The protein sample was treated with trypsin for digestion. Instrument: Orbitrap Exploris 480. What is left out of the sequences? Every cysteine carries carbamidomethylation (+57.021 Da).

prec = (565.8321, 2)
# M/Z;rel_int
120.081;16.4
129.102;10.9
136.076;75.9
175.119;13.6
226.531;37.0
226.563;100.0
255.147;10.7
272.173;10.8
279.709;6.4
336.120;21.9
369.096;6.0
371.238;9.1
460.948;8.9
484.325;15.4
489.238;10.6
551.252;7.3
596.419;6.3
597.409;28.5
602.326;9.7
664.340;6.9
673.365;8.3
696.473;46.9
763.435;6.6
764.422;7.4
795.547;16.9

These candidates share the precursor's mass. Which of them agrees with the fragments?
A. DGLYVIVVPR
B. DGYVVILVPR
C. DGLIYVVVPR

The answer is DGYVVILVPR, option B. Matched b and y fragment ions: 3 for A, 8 for B and 3 for C.

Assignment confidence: 0.99
Assignments:
| m/z | ion |
|---|---|
| 136.076 | immonium Y |
| 175.119 | y1 |
| 255.147 | y2-NH3 |
| 272.173 | y2 |
| 336.120 | b3 |
| 371.238 | y3 |
| 484.325 | y4 |
| 597.409 | y5 |
| 696.473 | y6 |
| 795.547 | y7 |
Likely co-fragmented peptide: ANIHDIVQEAIENAR, 3+, precursor 564.96. Ions: y4 489.238, y5 602.326, b6 664.340, y6 673.365